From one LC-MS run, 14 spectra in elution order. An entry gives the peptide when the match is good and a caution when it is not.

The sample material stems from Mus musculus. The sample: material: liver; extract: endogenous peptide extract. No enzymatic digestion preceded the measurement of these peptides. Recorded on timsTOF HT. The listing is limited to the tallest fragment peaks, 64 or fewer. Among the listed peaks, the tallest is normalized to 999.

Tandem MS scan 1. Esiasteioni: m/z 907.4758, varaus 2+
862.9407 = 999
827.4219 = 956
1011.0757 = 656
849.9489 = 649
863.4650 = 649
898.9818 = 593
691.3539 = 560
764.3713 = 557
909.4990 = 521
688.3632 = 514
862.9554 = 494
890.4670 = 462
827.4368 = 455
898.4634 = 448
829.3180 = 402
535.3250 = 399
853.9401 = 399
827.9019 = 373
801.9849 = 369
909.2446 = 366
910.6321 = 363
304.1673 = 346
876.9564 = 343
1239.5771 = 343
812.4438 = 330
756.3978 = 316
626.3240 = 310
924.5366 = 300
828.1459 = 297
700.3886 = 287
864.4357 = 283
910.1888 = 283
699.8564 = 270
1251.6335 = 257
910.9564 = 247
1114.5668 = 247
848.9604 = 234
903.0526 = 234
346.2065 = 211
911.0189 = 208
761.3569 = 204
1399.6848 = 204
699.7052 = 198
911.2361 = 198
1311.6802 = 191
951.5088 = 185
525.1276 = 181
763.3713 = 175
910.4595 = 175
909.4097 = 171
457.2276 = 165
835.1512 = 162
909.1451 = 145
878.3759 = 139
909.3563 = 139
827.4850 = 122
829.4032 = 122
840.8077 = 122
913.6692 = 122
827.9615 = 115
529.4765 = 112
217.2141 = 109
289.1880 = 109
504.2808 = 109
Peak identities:
y3 289.1880
y4 346.2065
y6 504.2808
y9 951.5088
y10 1114.5668
y11 1251.6335
y11++ 626.3240
y12++ 699.8564
y13++ 756.3978
b6 700.3886
b13++ 763.3713
b14++ 827.4219
b15++ 862.9407
y12-NH3++ 691.3539
b15-H2O++ 853.9401
parent-H2O++ 898.4634
Leading candidate: SKSLFHYRQYSAGKAA
Confidence in the match: confident, 99%
Precursor mass error: +5.5 ppm; Explained intensity: 29%; Backbone bonds with an ion: 10 of 15

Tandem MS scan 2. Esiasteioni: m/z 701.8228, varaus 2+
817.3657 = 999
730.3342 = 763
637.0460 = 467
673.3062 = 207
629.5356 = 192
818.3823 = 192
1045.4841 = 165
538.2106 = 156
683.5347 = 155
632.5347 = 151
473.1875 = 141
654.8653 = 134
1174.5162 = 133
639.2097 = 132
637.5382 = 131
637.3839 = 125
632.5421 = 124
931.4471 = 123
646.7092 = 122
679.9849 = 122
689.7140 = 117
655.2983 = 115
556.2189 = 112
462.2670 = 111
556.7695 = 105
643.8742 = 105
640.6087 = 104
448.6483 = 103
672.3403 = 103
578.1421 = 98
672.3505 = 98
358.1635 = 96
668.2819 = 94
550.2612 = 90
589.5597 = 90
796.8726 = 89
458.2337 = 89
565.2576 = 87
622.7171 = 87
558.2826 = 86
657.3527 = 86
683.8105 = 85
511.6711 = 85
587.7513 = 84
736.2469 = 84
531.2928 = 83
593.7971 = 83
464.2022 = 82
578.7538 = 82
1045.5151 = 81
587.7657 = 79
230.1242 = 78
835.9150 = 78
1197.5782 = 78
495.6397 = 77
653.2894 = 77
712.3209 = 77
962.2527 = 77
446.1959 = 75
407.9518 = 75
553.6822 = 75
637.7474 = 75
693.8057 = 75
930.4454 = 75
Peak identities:
y6 730.3342
y7 817.3657
y8 930.4454
y9 1045.4841
y10 1174.5162
y10++ 587.7657
b3 358.1635
b4 473.1875
b6 673.3062
y6-H2O 712.3209
y10-H2O++ 578.7538
b6-H2O 655.2983
Leading candidate: VEEDLSPEEAER
Confidence in the match: probable, 90%
Precursor mass error: +3.6 ppm; Explained intensity: 34%; Backbone bonds with an ion: 5 of 11

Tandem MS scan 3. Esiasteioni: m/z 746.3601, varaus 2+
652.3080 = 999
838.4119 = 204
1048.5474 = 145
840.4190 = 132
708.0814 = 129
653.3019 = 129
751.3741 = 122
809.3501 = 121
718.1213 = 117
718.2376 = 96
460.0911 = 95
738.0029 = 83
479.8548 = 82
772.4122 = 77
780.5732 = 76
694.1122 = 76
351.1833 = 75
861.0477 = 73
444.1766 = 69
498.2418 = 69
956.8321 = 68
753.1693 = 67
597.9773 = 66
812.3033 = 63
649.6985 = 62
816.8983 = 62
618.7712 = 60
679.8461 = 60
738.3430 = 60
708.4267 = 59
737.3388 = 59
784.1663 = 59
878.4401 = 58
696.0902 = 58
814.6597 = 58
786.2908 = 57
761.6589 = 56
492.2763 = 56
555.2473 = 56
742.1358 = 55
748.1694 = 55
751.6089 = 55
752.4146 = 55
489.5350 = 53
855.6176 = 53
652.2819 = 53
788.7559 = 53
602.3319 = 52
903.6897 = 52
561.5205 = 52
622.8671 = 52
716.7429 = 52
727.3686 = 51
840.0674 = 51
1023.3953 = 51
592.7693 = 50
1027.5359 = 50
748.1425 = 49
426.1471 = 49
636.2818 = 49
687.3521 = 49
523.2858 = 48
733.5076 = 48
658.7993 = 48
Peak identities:
y5 555.2473
y6 652.3080
y7 751.3741
y8 838.4119
y10 1048.5474
b4 444.1766
b8 840.4190
parent-H2O++ 737.3388
Leading candidate: EGEQPISVPPSTNH
Confidence in the match: probable, 90%
Precursor mass error: +3.7 ppm; Explained intensity: 33%; Backbone bonds with an ion: 5 of 13

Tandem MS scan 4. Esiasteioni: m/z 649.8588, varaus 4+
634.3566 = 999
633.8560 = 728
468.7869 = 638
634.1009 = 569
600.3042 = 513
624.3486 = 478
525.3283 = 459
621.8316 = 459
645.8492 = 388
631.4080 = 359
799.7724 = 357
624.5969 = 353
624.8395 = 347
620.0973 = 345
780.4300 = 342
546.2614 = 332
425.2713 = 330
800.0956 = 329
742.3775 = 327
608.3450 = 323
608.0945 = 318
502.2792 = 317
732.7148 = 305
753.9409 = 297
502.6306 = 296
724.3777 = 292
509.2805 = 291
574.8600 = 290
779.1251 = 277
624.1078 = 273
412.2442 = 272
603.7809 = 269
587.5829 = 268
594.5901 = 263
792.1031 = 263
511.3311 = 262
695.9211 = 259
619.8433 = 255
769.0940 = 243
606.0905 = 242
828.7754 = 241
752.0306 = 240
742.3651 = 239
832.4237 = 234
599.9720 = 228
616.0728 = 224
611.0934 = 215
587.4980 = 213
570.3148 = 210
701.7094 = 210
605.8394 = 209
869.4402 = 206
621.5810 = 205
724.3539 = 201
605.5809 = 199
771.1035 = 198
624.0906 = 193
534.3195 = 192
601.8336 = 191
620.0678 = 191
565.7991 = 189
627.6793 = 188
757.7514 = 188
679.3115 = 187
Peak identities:
y10++ 546.2614
y11++ 603.7809
y16+++ 599.9720
y23++++ 621.5810
b9++ 468.7869
b10++ 525.3283
b11++ 574.8600
b12++ 631.4080
b13++ 695.9211
b14+++ 502.6306
b22+++ 792.1031
parent-CH4SO++++ 633.8560
y23++++ iso1 621.8316
parent-CH4SO++++ iso1 634.1009
parent-CH4SO++++ iso2 634.3566
Leading candidate: LSVKAKTAHIVLEDGTKM[Oxidation]KGYSFG
Confidence in the match: probable, 90%
Precursor mass error: +12.7 ppm; Explained intensity: 33%; Backbone bonds with an ion: 9 of 23

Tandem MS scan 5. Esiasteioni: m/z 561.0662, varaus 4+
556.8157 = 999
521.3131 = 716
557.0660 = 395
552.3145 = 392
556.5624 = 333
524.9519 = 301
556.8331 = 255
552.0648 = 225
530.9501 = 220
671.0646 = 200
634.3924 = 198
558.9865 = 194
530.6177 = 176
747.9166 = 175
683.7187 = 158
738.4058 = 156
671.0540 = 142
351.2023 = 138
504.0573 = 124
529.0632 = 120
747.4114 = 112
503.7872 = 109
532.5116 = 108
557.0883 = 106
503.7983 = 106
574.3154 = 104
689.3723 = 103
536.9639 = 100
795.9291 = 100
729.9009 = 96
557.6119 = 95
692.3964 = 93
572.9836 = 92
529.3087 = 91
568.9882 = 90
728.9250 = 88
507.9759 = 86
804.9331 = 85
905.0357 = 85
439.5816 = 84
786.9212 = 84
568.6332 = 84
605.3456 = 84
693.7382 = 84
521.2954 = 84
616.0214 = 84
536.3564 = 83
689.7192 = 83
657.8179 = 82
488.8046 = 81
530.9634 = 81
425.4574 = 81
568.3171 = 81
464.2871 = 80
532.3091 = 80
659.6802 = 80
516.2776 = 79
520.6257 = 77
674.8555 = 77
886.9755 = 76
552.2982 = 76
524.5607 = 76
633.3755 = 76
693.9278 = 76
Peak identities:
y3 351.2023
y4 464.2871
y5 521.3131
y6 634.3924
y17+++ 671.0540
b12++ 747.4114
b14+++ 574.3154
b12-H2O++ 738.4058
parent-H2O++++ 556.5624
b12++ iso1 747.9166
Leading candidate: ETGKEKLPRYYKNIGLGFK
Confidence in the match: probable, 90%
Precursor mass error: +1.8 ppm; Explained intensity: 23%; Backbone bonds with an ion: 6 of 18

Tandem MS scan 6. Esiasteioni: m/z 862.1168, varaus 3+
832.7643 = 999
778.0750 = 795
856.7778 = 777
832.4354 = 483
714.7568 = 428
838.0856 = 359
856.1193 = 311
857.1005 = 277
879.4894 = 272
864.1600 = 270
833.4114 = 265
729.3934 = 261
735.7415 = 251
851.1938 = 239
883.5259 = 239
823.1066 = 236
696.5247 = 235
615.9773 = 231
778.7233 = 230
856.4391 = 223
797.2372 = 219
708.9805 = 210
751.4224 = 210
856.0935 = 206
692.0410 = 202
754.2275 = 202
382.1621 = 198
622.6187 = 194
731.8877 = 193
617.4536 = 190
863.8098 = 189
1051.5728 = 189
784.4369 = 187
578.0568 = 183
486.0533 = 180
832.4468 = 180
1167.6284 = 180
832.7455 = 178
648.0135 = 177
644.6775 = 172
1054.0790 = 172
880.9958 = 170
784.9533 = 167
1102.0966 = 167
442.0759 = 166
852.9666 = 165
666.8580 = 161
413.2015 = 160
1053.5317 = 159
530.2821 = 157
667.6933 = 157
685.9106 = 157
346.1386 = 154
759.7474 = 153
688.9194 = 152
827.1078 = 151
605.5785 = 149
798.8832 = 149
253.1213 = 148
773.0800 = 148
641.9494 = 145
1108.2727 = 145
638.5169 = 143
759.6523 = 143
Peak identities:
y2 253.1213
y3 382.1621
b20++ 1051.5728
b21++ 1102.0966
parent-H2O+++ 856.1193
parent-NH3+++ 856.4391
Leading candidate: KGQKVGEFSGANKEKLEASITEYA
Confidence in the match: possible, 60%

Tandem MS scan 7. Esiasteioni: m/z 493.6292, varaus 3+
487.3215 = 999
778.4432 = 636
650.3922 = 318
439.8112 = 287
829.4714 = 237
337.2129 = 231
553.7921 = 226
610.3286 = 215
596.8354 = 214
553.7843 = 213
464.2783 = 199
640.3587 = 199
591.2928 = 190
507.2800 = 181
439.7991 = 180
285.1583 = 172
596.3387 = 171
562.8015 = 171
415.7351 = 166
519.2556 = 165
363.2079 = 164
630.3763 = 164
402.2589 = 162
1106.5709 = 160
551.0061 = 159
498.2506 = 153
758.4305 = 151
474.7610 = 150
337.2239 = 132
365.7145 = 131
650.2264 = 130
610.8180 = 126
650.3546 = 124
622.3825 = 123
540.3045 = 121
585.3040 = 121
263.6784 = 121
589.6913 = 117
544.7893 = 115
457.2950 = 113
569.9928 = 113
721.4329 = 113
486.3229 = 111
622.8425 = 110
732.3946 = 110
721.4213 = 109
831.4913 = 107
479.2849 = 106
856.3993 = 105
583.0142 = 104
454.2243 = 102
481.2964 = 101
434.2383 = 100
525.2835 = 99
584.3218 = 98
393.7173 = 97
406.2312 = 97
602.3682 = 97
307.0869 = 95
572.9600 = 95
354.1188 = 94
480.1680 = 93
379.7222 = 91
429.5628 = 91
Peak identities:
y5 487.3215
y6 650.3922
y7 721.4213
y8 778.4432
y12++ 640.3587
b4 457.2950
b7 758.4305
b7++ 379.7222
b8 829.4714
b10++ 525.2835
b11 1106.5709
b11++ 553.7921
b12++ 610.3286
b8-H2O++ 406.2312
b11-H2O++ 544.7893
Leading candidate: AKRTPFGAYGGLLK
Confidence in the match: probable, 90%
Precursor mass error: +17.0 ppm; Explained intensity: 36%; Backbone bonds with an ion: 9 of 13

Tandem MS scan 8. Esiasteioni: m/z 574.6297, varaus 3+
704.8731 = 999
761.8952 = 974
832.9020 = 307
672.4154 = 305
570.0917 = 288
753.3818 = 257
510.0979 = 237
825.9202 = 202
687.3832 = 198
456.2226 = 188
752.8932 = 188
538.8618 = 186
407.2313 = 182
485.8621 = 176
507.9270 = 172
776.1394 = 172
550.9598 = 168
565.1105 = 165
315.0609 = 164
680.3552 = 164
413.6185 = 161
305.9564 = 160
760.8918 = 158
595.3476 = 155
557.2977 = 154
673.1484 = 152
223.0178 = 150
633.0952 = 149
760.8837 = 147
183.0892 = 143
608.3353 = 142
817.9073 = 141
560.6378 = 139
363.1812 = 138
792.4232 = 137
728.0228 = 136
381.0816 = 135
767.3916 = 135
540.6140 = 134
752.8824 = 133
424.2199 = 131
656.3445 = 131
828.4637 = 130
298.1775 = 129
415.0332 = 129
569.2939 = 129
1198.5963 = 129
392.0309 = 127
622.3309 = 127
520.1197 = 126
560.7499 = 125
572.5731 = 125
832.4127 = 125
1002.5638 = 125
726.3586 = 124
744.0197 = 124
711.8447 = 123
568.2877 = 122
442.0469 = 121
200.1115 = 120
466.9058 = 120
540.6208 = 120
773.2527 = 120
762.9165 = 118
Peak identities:
y3 407.2313
y10 1198.5963
y11++ 656.3445
y12++ 704.8731
y13++ 761.8952
y14++ 825.9202
y13-H2O++ 752.8824
y13-NH3++ 753.3818
internal PLS 298.1775
internal PHQ 363.1812
Leading candidate: AQNPLSQADRPHQLF
Confidence in the match: probable, 90%
Precursor mass error: +1.6 ppm; Explained intensity: 28%; Backbone bonds with an ion: 6 of 14

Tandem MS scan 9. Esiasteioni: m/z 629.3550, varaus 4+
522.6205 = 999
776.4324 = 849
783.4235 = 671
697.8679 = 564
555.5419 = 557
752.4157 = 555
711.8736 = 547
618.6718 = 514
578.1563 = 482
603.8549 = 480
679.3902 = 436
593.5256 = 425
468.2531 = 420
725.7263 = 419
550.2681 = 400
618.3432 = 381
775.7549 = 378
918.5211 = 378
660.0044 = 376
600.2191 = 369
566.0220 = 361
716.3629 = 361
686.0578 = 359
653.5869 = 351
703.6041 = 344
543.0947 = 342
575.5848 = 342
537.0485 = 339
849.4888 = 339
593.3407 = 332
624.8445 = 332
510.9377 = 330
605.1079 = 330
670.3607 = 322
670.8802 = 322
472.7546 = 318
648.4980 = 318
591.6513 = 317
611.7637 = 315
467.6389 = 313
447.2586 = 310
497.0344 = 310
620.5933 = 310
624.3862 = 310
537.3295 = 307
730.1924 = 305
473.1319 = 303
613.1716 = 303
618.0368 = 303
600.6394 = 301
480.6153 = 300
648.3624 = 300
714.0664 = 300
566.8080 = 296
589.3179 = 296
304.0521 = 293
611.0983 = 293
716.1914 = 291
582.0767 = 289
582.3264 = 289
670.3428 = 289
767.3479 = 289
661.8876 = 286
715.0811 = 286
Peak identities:
y6 582.3264
y7 679.3902
y10 918.5211
b22+++ 752.4157
b7-H2O++ 447.2586
b10-H2O++ 603.8549
parent-H2O++++ 624.8445
Leading candidate: RFRGHRTLSLSTSPAPAPGPAPQL
Confidence in the match: possible, 60%

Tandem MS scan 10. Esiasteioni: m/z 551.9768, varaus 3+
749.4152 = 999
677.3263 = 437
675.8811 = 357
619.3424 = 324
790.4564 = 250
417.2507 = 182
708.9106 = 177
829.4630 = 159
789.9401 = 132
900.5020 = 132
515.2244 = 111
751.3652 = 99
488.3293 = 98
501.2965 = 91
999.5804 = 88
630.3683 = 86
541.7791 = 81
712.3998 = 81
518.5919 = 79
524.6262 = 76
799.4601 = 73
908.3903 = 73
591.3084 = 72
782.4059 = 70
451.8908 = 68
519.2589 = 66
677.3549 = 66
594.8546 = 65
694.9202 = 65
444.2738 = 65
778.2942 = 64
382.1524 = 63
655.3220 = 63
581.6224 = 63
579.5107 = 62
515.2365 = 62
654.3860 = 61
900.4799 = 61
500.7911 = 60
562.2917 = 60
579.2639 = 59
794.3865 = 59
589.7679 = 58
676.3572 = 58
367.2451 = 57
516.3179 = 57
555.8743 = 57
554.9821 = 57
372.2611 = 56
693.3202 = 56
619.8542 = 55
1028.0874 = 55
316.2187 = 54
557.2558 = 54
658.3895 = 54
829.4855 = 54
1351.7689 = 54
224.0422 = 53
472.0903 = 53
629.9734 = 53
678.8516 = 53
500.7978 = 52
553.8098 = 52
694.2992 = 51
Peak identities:
y12++ 619.3424
y13++ 675.8811
y14++ 749.4152
b4 417.2507
b5 516.3179
b7 658.3895
b15++ 789.9401
Leading candidate: GVFIVAAKRTPFGAYG
Confidence in the match: probable, 90%
Precursor mass error: +2.8 ppm; Explained intensity: 32%; Backbone bonds with an ion: 6 of 15

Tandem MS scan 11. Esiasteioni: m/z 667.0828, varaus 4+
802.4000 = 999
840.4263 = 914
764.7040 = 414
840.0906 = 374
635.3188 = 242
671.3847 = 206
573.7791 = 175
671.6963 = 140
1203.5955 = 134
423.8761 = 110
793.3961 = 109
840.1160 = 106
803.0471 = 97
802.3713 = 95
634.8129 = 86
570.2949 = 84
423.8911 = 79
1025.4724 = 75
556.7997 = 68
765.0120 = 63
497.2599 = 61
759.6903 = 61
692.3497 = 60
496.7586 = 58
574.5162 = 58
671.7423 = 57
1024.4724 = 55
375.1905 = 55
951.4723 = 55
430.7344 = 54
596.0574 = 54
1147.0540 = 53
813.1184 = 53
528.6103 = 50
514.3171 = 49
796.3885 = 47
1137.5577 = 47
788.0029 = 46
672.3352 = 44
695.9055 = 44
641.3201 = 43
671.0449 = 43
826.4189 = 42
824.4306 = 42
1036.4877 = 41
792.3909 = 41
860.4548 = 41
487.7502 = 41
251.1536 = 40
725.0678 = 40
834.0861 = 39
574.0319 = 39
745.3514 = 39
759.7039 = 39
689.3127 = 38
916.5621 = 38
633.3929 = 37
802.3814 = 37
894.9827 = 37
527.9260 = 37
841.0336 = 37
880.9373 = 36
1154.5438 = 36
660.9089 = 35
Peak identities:
b9++ 496.7586
b10++ 570.2949
b11++ 634.8129
b14+++ 527.9260
b19+++ 764.7040
b20+++ 802.4000
b21+++ 840.0906
b9-H2O++ 487.7502
b19-H2O++ 1137.5577
b9++ iso1 497.2599
b21+++ iso1 840.4263
Leading candidate: [Gln->pyro-Glu]-QRAKVAMSHFEPSEYIRYDLLE
Confidence in the match: probable, 90%
Precursor mass error: +0.6 ppm; Explained intensity: 47%; Backbone bonds with an ion: 7 of 21

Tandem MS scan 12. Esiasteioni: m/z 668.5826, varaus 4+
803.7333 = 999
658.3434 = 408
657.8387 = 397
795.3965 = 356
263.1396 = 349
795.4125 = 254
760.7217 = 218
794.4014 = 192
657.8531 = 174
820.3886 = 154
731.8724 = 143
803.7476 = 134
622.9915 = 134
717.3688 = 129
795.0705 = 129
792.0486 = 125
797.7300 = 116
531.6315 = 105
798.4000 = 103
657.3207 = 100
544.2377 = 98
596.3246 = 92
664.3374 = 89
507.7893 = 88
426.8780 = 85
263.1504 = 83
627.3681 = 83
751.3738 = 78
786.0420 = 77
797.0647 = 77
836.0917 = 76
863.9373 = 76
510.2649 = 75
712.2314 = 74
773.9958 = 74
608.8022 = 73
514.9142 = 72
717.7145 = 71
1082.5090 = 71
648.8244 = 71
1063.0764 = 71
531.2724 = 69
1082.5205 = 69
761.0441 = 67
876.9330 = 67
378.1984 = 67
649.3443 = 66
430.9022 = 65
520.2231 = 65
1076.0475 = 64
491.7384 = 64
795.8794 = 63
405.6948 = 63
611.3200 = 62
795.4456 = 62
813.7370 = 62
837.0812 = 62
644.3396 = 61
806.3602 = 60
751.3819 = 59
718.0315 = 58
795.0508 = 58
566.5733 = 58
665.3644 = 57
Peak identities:
y2 263.1396
y6 806.3602
y8 1082.5205
b12++ 657.8387
b14++ 795.3965
b15++ 876.9330
b18++ 1076.0475
b18+++ 717.7145
b19+++ 760.7217
b20+++ 803.7333
b21+++ 836.0917
b12-H2O++ 648.8244
parent-NH3++++ 664.3374
internal REEE 544.2377
b12++ iso1 658.3434
Leading candidate: SKGYSKKDFSSVFQYLREEEPF
Confidence in the match: probable, 90%
Precursor mass error: +1.8 ppm; Explained intensity: 43%; Backbone bonds with an ion: 8 of 21

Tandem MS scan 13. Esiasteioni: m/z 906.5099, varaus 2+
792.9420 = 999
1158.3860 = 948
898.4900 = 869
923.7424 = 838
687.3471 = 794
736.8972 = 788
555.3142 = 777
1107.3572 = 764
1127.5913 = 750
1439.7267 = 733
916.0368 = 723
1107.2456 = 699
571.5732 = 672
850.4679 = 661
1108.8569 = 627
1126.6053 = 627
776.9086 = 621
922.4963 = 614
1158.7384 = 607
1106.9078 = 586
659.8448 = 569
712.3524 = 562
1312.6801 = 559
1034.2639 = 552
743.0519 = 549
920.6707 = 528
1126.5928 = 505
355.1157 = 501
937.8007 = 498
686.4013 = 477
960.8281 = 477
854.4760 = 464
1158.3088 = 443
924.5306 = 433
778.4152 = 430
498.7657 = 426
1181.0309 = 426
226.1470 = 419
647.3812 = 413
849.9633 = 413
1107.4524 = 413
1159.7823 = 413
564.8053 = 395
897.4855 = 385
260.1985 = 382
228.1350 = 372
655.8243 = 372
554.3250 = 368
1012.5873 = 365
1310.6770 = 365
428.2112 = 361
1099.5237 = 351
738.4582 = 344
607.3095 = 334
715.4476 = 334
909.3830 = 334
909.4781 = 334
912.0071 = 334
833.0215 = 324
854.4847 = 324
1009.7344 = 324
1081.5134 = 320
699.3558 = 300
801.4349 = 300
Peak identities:
y2 260.1985
y6 686.4013
y15++ 792.9420
b2 228.1350
b7 738.4582
b9 924.5306
b11 1126.6053
b13 1310.6770
b14 1439.7267
b15++ 776.9086
y11-NH3++ 607.3095
parent-H2O++ 897.4855
Leading candidate: NLLAGLRGEAMPSELKL
Confidence in the match: probable, 90%
Precursor mass error: +4.3 ppm; Explained intensity: 19%; Backbone bonds with an ion: 7 of 16

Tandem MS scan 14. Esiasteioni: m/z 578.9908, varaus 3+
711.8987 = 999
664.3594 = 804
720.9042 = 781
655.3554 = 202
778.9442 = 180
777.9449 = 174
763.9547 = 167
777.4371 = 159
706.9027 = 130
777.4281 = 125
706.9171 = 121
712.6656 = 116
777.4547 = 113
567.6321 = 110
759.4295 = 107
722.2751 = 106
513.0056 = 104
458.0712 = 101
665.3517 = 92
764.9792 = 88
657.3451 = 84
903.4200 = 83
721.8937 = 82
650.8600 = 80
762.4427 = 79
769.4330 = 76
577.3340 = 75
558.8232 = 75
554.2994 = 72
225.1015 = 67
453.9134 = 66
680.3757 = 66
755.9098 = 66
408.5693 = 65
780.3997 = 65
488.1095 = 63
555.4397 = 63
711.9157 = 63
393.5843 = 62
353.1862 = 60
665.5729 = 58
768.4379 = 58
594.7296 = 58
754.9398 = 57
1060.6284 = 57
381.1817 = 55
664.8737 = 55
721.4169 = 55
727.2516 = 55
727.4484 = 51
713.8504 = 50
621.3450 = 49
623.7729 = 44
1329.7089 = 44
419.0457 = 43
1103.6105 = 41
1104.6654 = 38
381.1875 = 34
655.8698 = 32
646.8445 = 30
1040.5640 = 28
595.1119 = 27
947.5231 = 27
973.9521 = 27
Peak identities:
y11++ 621.3450
b2 225.1015
b4 381.1875
b10 1040.5640
b11++ 577.3340
b13++ 664.3594
b14++ 720.9042
b15++ 777.4371
b13-H2O++ 655.3554
b14-H2O++ 711.8987
b15-H2O++ 768.4379
b15++ iso1 777.9449
Leading candidate: SHGVLGLYRGLSSLLY
Confidence in the match: confident, 99%
Precursor mass error: +2.4 ppm; Explained intensity: 47%; Backbone bonds with an ion: 8 of 15